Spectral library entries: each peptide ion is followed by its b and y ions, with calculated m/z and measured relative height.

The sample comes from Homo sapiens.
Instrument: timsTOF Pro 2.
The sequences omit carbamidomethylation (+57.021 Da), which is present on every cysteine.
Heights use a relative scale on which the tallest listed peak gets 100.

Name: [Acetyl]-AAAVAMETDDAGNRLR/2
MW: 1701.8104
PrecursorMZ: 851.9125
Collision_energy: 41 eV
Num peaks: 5
256.129 57 b3
355.198 49 b4
426.235 53 b5
557.275 20 b6
686.406 100 y6

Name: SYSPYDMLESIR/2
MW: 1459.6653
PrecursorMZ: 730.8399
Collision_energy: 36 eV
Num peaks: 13
251.103 28 b2
288.203 9 y2
338.135 27 b3
375.235 60 y3
435.187 10 b4
504.278 67 y4
598.251 11 b5
617.362 72 y5
748.402 83 y6
863.429 68 y7
1026.492 70 y8
1123.545 79 y9
1210.577 100 y10

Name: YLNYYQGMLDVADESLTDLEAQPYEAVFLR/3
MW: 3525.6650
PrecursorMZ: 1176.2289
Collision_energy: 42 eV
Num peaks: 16
391.198 10 b3
435.271 9 y3
561.801 100 y9++
605.377 12 y5
717.324 58 b5
734.420 10 y6
897.483 9 y7
994.536 20 y8
1033.445 23 b8
1122.594 34 y9
1146.529 10 b9
1193.631 11 y10
1261.556 32 b10
1322.674 21 y11
1360.624 24 b11
1431.661 38 b12

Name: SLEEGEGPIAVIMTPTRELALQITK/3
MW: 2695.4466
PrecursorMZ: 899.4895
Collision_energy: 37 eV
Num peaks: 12
459.209 14 b4
635.380 27 y11++
645.273 14 b6
673.424 13 y6
685.904 31 y12++
702.294 39 b7
893.019 13 y16++
998.087 16 y18++
1026.598 30 y19++
1119.630 58 y21++
1184.151 65 y22++
1248.672 100 y23++

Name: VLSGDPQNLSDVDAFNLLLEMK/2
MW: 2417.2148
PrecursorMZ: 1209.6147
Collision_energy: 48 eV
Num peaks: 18
278.153 41 y2
472.240 54 b5
520.280 41 y4
633.364 100 y5
697.352 59 b7
746.448 20 y6
811.394 50 b8
924.479 19 b9
1007.559 39 y8
1011.511 19 b10
1078.597 41 y9
1126.537 41 b11
1193.623 19 y10
1225.606 56 b12
1292.692 37 y11
1407.719 44 y12
1494.751 39 y13
1607.835 46 y14

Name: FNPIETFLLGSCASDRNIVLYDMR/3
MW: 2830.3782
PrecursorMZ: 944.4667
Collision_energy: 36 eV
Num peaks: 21
306.159 47 y2
359.171 9 b3
584.250 39 y4
601.298 16 b5
691.348 17 y11++
697.334 23 y5
702.346 9 b6
796.402 27 y6
850.398 16 y14++
878.909 48 y15++
935.451 50 y16++
962.498 100 b8
991.993 29 y17++
1018.499 23 b18++
1065.527 8 y18++
1075.582 9 b9
1116.051 39 y19++
1132.604 32 b10
1180.572 38 y20++
1237.114 16 y21++
1285.641 62 y22++

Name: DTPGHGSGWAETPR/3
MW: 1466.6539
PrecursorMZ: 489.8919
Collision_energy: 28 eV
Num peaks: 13
272.172 51 y2
373.219 68 y3
502.262 56 y4
548.228 11 b11++
549.260 100 y10++
573.299 78 y5
577.771 63 y11++
598.752 18 b12++
626.297 83 y12++
647.278 43 b13++
709.290 53 b8
903.432 12 y8
960.453 44 y9

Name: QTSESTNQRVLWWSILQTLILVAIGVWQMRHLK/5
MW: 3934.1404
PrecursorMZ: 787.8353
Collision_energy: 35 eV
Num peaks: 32
317.146 25 b3
397.256 39 y3
446.188 65 b4
499.771 33 y7++
533.220 24 b5
566.273 13 b10++
577.816 24 y9++
622.815 15 b11++
634.358 55 y10++
669.877 14 y11++
715.855 31 b12++
719.411 55 y12++
748.311 27 b7
775.953 13 y13++
808.894 75 b13++
812.456 25 y6
832.495 51 y14++
852.410 33 b14++
889.037 100 y15++
939.561 63 y16++
965.495 39 b16++
998.535 38 y7
1003.590 55 y17++
1060.132 30 y18++
1080.048 30 b18++
1097.604 49 y8
1131.539 12 b10
1154.625 67 y9
1244.623 56 b11
1267.709 12 y10
1338.746 17 y11
1430.702 27 b12

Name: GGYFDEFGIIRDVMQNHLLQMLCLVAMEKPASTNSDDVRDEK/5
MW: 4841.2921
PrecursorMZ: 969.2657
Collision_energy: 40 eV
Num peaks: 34
276.155 42 y2
278.114 34 b3
323.680 57 y5++
381.193 100 y6++
482.223 48 y8++
547.283 39 y4
589.768 58 y10++
646.352 42 y5
668.802 26 y12++
717.329 42 y13++
781.376 39 y14++
845.898 75 y15++
911.418 26 y16++
946.936 66 y17++
986.425 23 b9
990.457 57 b17++
996.471 14 y18++
1046.999 36 b18++
1053.013 12 y19++
1103.541 29 b19++
1133.028 27 y20++
1167.570 45 b20++
1189.570 11 y21++
1233.091 45 b21++
1255.090 12 y22++
1265.560 66 y11
1289.633 32 b22++
1319.120 52 y23++
1369.648 26 b23++
1370.638 40 b12
1375.661 71 y24++
1426.190 67 b24++
1433.650 12 y13
1511.243 42 b26++

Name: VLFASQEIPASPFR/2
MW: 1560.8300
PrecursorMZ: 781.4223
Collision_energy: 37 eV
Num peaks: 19
213.160 3 b2
360.228 18 b3
419.240 4 y3
431.265 11 b4
506.272 13 y4
518.297 9 b5
577.309 8 y5
646.356 7 b6
674.362 100 y6
775.398 3 b7
787.446 14 y7
888.483 11 b8
916.489 17 y8
1044.547 9 y9
1056.572 3 b10
1131.579 9 y10
1202.616 15 y11
1349.685 9 y12
1462.769 7 y13

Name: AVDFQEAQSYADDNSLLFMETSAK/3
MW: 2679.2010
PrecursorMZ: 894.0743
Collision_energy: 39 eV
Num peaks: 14
406.230 48 y4
433.208 18 b4
535.272 16 y5
561.267 48 b5
666.313 71 y6
690.309 100 b6
813.381 41 y7
889.405 43 b8
926.465 80 y8
1039.549 16 y9
1126.581 18 y10
1139.500 41 b10
1210.537 16 b11
1355.651 36 y12

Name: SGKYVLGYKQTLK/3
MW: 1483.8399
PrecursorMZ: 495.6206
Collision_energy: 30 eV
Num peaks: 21
273.156 47 b3
361.245 54 y3
390.734 52 y6++
419.245 99 y7++
436.219 80 b4
475.787 42 y8++
489.303 46 y4
498.779 59 b9++
525.321 49 y9++
535.287 88 b5
606.853 27 y10++
617.398 12 y5
648.372 13 b6
669.874 12 b12++
670.900 77 y11++
705.393 49 b7
780.461 13 y6
837.483 25 y7
868.456 12 b8
950.567 100 y8
996.551 31 b9

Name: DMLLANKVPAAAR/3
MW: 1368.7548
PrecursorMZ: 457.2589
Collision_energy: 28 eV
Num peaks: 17
243.145 16 y5++
247.075 20 b2
317.193 18 y3
360.159 32 b3
388.230 23 y4
449.267 42 y9++
473.243 34 b4
485.283 100 y5
527.292 25 b10++
544.280 21 b5
584.352 65 y6
658.323 28 b6
712.446 32 y7
826.489 18 y8
885.486 29 b8
897.526 38 y9
1010.611 7 y10